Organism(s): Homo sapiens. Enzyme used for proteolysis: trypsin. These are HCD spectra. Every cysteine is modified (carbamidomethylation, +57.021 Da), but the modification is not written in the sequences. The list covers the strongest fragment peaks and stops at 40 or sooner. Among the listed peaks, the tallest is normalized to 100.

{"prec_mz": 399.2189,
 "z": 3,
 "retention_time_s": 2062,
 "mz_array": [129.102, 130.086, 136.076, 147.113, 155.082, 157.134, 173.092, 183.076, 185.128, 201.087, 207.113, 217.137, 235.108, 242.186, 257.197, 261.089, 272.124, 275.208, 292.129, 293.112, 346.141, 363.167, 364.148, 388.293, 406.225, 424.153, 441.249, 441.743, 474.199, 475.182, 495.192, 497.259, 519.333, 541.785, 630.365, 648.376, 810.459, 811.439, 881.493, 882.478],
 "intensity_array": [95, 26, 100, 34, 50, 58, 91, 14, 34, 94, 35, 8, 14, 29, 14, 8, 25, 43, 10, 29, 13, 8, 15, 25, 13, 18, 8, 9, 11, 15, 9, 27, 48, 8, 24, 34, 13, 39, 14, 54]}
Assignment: IAEAYQ[Deamidated]MLKK, very strong
Chemical formula: C54H90N12O16S | Calculated monoisotopic mass: 1194.6318 Da | Bonds covered: 9 of 9 | Source protein: ADP-ribosylation factor-binding protein GGA1 (GGA1, Q9UJY5) | Protein positions: 132-141 | Taxon: Homo sapiens | Neutral mass: 1194.635 Da
Interpreted peaks: 147.113 y1, 275.208 y2, 388.293 y3, 519.333 y4, 648.376 y5, 811.439 y6, 406.225 y6^2, 882.478 y7, 441.743 y7^2, 541.785 y9^2, 185.128 b2, 129.102 y1-18, 130.086 y1-17, 257.197 y2-18, 497.259 y8-18^2, 157.134 a2, 173.092 int(AE-28), 183.076 int(AE-18), 201.087 int(AE), 207.113 int(AY-28), 235.108 int(AY), 242.186 int(LK), 261.089 int(Q[Deamidated]M), 272.124 int(AEA), 293.112 int(YQ[Deamidated]), 346.141 int(EAY-18), 364.148 int(EAY), 424.153 int(YQ[Deamidated]M), 495.192 int(AYQ[Deamidated]M), 136.076 imm. Y